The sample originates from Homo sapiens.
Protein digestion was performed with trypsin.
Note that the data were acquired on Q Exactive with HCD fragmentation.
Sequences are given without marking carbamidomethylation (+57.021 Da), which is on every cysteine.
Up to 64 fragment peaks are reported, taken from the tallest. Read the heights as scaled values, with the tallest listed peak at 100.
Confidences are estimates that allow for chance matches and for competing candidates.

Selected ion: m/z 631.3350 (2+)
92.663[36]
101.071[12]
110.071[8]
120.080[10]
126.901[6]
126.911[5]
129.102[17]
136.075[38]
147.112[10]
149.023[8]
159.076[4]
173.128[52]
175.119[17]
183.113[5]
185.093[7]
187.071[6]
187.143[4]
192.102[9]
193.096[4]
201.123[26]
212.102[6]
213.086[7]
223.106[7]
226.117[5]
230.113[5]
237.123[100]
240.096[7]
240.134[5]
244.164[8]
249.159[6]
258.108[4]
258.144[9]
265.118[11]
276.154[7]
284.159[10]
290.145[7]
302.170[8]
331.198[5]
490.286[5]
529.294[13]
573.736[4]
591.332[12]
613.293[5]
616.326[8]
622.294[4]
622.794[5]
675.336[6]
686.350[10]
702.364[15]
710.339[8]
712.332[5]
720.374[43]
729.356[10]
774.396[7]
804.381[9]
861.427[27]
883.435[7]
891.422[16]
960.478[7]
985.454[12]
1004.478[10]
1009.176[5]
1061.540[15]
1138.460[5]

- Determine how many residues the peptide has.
  The peptide is 13 residues long.

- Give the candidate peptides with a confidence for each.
  TVTVSSASPTSPK [high]

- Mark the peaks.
  129.102 y1-18 | 147.112 y1 | 173.128 a2 | 183.113 b2-18 | 201.123 b2 | 244.164 y2 | 284.159 b3-18 | 302.170 b3 | 331.198 y3 | 529.294 y5 | 616.326 y6 | 774.396 y8 | 861.427 y9 | 1061.540 y11

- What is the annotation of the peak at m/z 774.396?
  m/z 774.396 is y8: the last 8 residues (SASPTSPK), charge 1+.

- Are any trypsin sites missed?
  Missed cleavages: none.

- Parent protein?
  Immunoglobulin alpha-2 heavy chain (P0DOX2), residues 110 to 122.